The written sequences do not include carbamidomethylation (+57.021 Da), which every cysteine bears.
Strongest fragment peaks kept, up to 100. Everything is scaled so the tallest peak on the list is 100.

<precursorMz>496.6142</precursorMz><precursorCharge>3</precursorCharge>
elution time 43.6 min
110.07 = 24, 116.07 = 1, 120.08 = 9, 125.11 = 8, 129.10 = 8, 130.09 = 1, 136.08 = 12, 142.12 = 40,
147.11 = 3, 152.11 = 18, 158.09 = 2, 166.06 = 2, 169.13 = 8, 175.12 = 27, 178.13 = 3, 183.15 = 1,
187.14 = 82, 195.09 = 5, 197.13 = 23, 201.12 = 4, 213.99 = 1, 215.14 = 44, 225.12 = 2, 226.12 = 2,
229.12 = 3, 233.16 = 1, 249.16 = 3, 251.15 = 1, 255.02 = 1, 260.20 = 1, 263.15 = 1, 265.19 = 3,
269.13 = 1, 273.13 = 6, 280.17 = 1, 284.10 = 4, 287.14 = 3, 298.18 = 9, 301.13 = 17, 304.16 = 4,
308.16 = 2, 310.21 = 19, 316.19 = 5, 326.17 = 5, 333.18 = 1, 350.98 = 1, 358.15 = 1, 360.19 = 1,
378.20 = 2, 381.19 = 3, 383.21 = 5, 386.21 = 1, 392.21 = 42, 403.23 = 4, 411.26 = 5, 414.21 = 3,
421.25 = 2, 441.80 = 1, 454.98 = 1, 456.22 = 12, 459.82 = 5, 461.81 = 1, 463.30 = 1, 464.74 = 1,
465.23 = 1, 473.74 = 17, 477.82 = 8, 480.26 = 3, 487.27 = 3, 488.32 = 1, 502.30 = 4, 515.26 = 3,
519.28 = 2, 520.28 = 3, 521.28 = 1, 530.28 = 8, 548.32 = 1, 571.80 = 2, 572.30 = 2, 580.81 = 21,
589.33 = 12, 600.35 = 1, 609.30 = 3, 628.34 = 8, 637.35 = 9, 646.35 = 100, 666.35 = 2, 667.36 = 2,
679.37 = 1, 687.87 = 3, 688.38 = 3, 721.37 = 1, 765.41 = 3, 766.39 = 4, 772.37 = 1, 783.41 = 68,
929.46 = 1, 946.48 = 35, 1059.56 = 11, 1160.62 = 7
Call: LTITLYHGSVVER (99%)
Theoretical neutral mass: 1486.8144 Da
Source protein: Small RNA 2'-O-methyltransferase (HENMT1, Q5T8I9)
Protein's organism: Homo sapiens
Precursor neutral mass: 1486.821 Da
Residues whose order the peaks leave open: none
Labelled peaks: 646.35 (y(6)), 187.14 (a(2)), 783.41 (y(7)), 215.14 (b(2)), 392.21 (y(7)++), 946.48 (y(8)), 175.12 (y(1)), 110.07 (imm(H)), 197.13 (b(2)-H2O), 580.81 (y(10)++), 310.21 (b(3)-H2O), 301.13 (internal YH), 473.74 (y(8)++), 589.33 (y(5)), 136.08 (imm(Y)), 1059.56 (y(9)), 298.18 (internal TIT-H2O), 637.35 (y(11)++), 530.28 (y(9)++), 628.34 (y(6)-H2O), 1160.62 (y(10)), 273.13 (internal YH-CO), 195.09 (internal HG), 411.26 (b(4)-H2O), 316.19 (internal TIT), 383.21 (y(7)-H2O++), 502.30 (y(4)), 403.23 (y(3)), 304.16 (y(2)), 766.39 (y(7)-NH3), 201.12 (internal VE-CO), 414.21 (internal LYH), 688.38 (y(12)++ isotope), 287.14 (y(2)-NH3), 765.41 (y(7)-H2O), 515.26 (internal TLYH), 687.87 (y(12)++), 381.19 (internal HGSV), 229.12 (internal VE), 571.80 (y(10)-H2O++), 378.20 (internal TLY), 158.09 (y(1)-NH3), 679.37 (y(12)-NH3++), 386.21 (y(3)-NH3), 521.28 (y(9)-H2O++), 360.19 (internal TLY-H2O), 358.15 (internal YHG), 464.74 (y(8)-H2O++), 465.23 (y(8)-NH3++)

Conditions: Sample from Homo sapiens. Peptide fragmentation: HCD.